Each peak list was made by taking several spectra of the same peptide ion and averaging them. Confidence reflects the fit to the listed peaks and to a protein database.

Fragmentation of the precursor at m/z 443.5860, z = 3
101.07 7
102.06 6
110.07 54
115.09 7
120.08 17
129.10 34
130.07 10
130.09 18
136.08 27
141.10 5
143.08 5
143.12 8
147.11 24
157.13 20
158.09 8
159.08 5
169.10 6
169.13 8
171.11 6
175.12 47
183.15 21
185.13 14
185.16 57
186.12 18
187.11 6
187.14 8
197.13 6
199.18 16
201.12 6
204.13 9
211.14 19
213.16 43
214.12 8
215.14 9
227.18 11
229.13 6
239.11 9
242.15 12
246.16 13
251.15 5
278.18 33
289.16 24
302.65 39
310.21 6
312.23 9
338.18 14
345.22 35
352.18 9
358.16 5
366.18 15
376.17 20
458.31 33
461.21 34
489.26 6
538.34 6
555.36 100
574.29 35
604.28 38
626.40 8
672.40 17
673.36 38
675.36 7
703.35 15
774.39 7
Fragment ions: 175.12: y1 +R, 246.16: y2 +A, 345.22: y3 +V, 458.31: y4 +L, 555.36: y5 +P, 278.18: y5++, 626.40: y6 +A, 239.11: b2 +TH, 376.17: b3 +H, 489.26: b4 +I, 604.28: b5 +D, 302.65: b5++, 703.35: b6 +V, 352.18: b6++, 774.39: b7 +A, 158.09: y1-NH3, 229.13: y2-NH3, 538.34: y5-NH3, 358.16: b3-H2O, 675.36: a6, 141.10: int AP-CO, 143.12: int VA-CO, 169.10: int AP, 171.11: int VA, 183.15: int PL-CO, 185.16: int LV-CO, 211.14: int PL, 213.16: int LV, 251.15: int HI, 310.21: int PLV, 366.18: int HID, 110.07: immonium H
Top candidate: THHIDVAPLVAR
Assignment confidence: 99%
Competing matches: none
Modifications: none; Bond coverage: 10 of 11; Order not fixed by the main ion series: T1-H2

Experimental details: Taxonomy: Escherichia coli. The method of fragmentation was HCD.